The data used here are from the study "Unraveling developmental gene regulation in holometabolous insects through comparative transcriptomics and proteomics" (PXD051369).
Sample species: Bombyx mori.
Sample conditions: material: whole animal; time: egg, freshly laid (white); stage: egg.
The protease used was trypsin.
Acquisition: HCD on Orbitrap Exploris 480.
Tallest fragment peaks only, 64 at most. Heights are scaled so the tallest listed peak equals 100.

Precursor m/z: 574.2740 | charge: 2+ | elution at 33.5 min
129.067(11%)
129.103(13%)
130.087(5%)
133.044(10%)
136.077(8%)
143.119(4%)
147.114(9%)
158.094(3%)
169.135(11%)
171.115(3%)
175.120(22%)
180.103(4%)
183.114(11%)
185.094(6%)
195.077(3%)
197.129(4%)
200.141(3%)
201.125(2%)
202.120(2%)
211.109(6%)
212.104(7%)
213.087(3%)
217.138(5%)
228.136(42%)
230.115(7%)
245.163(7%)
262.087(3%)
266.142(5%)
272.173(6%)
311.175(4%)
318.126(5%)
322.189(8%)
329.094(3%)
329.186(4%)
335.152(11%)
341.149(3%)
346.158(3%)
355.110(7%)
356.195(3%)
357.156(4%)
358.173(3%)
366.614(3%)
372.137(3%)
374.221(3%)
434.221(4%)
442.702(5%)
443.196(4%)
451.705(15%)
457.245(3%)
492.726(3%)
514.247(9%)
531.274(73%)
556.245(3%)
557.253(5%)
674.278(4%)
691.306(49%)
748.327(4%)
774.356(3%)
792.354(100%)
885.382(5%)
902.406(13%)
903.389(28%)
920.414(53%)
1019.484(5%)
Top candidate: GAVQTC(cam)PVC(cam)R
Probability: 99%
Mods: carbamidomethylation on C6 and carbamidomethylation on C9 | Protein: DnaJ homolog subfamily A member 1 (692990, Q2F5I7) | Residues: 149-158 | Organism: Bombyx mori | Measured neutral mass: 1146.533 Da
Annotation:
129.067(11%) b2
129.103(13%) ?
130.087(5%) ?
133.044(10%) immonium C(cam)
136.077(8%) ?
143.119(4%) internal AV-CO
147.114(9%) ?
158.094(3%) y1-NH3
169.135(11%) internal PV-CO
171.115(3%) internal AV
175.120(22%) y1
180.103(4%) ?
183.114(11%) ?
185.094(6%) ?
195.077(3%) ?
197.129(4%) internal PV
200.141(3%) a3
201.125(2%) ?
202.120(2%) internal QT-CO
211.109(6%) ?
212.104(7%) internal QT-H2O
213.087(3%) ?
217.138(5%) ?
228.136(42%) b3
230.115(7%) internal QT
245.163(7%) ?
262.087(3%) internal TC(cam)
266.142(5%) ?
272.173(6%) ?
311.175(4%) internal VQT-H2O
318.126(5%) y2-NH3
322.189(8%) ?
329.094(3%) ?
329.186(4%) internal VQT
335.152(11%) y2
341.149(3%) ?
346.158(3%) y5^2
355.110(7%) ?
356.195(3%) b4
357.156(4%) ?
358.173(3%) ?
366.614(3%) ?
372.137(3%) ?
374.221(3%) ?
434.221(4%) y3
442.702(5%) ?
443.196(4%) ?
451.705(15%) y7-H2O^2
457.245(3%) b5
492.726(3%) ?
514.247(9%) y4-NH3
531.274(73%) y4
556.245(3%) ?
557.253(5%) ?
674.278(4%) y5-NH3
691.306(49%) y5
748.327(4%) ?
774.356(3%) ?
792.354(100%) y6
885.382(5%) ?
902.406(13%) y7-H2O
903.389(28%) y7-NH3
920.414(53%) y7
1019.484(5%) y8